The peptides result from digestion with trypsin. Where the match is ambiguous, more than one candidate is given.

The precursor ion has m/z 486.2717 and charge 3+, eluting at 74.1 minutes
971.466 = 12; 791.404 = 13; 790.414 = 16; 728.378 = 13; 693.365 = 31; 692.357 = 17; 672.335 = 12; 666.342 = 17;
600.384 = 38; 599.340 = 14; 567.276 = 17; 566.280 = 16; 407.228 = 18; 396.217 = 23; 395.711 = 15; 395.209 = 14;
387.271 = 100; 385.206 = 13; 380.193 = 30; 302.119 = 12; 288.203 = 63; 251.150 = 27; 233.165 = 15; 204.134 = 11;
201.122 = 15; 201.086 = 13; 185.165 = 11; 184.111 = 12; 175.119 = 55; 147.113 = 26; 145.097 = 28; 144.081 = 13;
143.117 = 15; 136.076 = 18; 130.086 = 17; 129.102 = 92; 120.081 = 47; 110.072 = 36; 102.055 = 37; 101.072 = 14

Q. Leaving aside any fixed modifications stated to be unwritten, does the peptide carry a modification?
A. None.

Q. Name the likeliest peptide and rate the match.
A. LKDLEEENVVLR (98%)

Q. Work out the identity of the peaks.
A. 175.119 [y1]; 288.203 [y2]; 387.271 [y3]; 600.384 [y5]; 599.340 [b5]; 728.378 [b6]; 971.466 [b8]; 102.055 [immonium E]

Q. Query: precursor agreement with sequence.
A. Expected m/z 486.2717; deviation 0.0 ppm.